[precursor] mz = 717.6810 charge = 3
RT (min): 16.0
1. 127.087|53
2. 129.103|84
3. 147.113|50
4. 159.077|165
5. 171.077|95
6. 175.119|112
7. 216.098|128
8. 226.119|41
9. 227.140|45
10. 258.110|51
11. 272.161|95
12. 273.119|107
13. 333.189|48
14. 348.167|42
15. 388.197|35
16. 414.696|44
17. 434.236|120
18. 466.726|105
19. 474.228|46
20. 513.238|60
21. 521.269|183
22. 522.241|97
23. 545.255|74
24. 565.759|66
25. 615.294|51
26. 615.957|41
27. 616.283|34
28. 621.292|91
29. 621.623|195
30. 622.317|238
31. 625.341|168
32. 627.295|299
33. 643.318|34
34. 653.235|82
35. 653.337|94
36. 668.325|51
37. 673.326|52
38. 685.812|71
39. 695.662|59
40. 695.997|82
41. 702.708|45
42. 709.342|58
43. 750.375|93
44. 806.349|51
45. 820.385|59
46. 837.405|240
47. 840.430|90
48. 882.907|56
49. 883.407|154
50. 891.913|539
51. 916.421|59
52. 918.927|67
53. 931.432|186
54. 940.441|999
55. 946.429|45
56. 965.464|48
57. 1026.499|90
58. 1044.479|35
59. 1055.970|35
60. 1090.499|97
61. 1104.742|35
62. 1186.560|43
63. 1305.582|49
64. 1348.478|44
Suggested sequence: TGLPPSRN(+0.98)STSSQSQTSTASR (probable, 95%)
Monoisotopic mass: 2150.0200 Da
Error: +0.6 ppm
Bond coverage: 11 of 20
Source protein: Pre-mRNA 3'-end-processing factor FIP1 (FIP1L1, Q6UN15)
Protein positions: 266-286
Stretches of unproven order: T1-G2, P5-S12, A19-S20
Peak assignments: b_2 159.077, y_1 175.119, SQ internal 216.098, b_3 272.161, y_3 333.189, y_4 434.236, y_9-H2O(2+) 474.228, y_5 521.269, y_6 622.317, y_18(3+) 627.295, y_7 750.375, y_8-NH3 820.385, y_8 837.405, y_17-H2O(2+) 882.907, y_17-NH3(2+) 883.407, y_17(2+) 891.913, y_18-H2O(2+) 931.432, y_18(2+) 940.441, y_9 965.464, b_12 1186.560

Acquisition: Biological source: Homo sapiens. Sample details: clinical group: histologically normal; time: fetal; material: testis; extract: basic reversed-phase peptide fractionation; method: basic reversed-phase fractionation, LTQ Orbitrap Elite; fraction: 09. Proteolysis was carried out with trypsin. MS/MS fragmentation: HCD.